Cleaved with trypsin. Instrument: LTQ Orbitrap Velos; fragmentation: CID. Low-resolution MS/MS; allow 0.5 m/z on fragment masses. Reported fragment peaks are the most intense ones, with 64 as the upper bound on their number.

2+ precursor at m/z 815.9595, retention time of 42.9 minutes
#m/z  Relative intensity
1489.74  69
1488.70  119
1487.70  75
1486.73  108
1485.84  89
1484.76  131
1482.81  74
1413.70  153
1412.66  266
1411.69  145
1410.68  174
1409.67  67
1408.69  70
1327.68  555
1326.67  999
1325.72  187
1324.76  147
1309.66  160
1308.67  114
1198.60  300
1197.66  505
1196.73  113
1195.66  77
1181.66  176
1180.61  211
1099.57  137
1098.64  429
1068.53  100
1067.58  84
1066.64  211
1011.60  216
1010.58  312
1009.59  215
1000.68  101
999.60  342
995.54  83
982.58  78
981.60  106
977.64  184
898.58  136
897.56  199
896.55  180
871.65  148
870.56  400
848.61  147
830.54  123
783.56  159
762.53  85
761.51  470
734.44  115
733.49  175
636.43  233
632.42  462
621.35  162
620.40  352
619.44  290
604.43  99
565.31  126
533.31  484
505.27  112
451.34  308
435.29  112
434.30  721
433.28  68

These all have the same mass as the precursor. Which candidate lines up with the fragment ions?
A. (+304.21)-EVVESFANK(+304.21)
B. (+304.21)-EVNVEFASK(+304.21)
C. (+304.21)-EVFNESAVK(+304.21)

Option A.

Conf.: 90%
Identified fragments:
y1 451.34
y2 565.31
y3 636.43
y4 783.56
y5 870.56
y6 999.60
y7 1098.64
y8 1197.66
b1 434.30
b2 533.31
b3 632.42
b4 761.51
b5 848.61
b6 995.54
b7 1066.64
b8 1180.61
y1-H2O 433.28
y3-NH3 619.44
y6-H2O 981.60
b5-H2O 830.54
b6-H2O 977.64
a2 505.27
a3 604.43
a4 733.49
b1 isotope 435.29
b4 isotope 762.53
y5 isotope 871.65
y6 isotope 1000.68
b7 isotope 1067.58
y7 isotope 1099.57
b8 isotope 1181.66
y8 isotope 1198.60